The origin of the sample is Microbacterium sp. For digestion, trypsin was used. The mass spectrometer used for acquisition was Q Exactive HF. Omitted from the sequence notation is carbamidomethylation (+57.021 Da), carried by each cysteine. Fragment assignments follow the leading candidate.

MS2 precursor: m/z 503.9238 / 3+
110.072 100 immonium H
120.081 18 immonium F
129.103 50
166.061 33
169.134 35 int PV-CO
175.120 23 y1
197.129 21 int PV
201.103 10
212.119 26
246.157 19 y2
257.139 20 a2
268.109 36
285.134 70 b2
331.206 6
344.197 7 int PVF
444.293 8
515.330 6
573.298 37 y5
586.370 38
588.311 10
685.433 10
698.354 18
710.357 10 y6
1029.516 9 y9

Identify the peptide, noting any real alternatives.
FHPVFTAHPTEAR [99%]
Further peaks fit a co-eluting peptide: RPLSEDKVAAIGVR [z=3] - y4 444.293, y5 515.330, y6 586.370, y7 685.433